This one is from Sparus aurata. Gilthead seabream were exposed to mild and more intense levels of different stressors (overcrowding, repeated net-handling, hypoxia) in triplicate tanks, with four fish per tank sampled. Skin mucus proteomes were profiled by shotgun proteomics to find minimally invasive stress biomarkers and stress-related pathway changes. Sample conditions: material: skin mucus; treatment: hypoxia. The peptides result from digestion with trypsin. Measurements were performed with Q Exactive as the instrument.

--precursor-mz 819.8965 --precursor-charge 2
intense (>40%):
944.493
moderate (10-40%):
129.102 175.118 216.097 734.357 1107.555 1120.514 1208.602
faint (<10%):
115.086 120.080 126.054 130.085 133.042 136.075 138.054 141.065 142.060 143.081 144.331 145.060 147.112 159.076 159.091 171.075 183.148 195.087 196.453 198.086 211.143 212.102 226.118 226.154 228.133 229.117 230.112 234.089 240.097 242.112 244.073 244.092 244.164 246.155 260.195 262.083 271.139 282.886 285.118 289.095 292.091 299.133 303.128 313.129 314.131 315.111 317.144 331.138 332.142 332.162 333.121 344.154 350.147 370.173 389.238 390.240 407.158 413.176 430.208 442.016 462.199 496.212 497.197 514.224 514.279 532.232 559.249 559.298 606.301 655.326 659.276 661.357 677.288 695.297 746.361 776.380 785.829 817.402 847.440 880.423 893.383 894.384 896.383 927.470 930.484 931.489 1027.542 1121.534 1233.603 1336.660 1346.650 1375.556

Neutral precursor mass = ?
1637.778 Da, from (m/z − 1.00728) × 2.

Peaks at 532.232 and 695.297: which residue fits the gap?
Gap: 163.065 | Match: tyrosine (Y) | Residue mass: 163.063

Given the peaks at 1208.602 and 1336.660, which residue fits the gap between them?
Subtraction gives 128.058, which matches the residue mass of glutamine (Q) (128.059).

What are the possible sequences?
  SGASQTYPIQC(cam)SALR (prob. 99%)

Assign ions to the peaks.
175.118 (y1), 606.301 (y5), 734.357 (y6), 847.440 (y7), 944.493 (y8), 1107.555 (y9), 1208.602 (y10), 1336.660 (y11), 776.380 (y14 2+), 145.060 (b2), 216.097 (b3), 303.128 (b4), 532.232 (b6), 695.297 (b7), 927.470 (y8-NH3), 198.086 (b3-H2O), 285.118 (b4-H2O), 413.176 (b5-H2O), 514.224 (b6-H2O), 677.288 (b7-H2O), 141.065 (internal AS-H2O), 159.076 (internal AS), 183.148 (internal PI-CO), 211.143 (internal PI), 212.102 (internal QT-H2O), 230.112 (internal QT), 289.095 (internal QC(cam)), 299.133 (internal SQT-H2O), 317.144 (internal SQT), 344.154 (internal GASQ), 133.042 (imm C(cam)), 136.075 (imm Y)

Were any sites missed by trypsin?
None present.

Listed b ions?
b2, b3, b4, b6 and b7.

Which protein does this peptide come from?
Eukaryotic translation initiation factor 5A (eif5a2, A0A671YVD4), residues 13 to 27.

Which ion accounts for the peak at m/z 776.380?
Peak at m/z 776.380, assigned y14 2+: the last 14 residues (GASQTYPIQCSALR), charge 2+.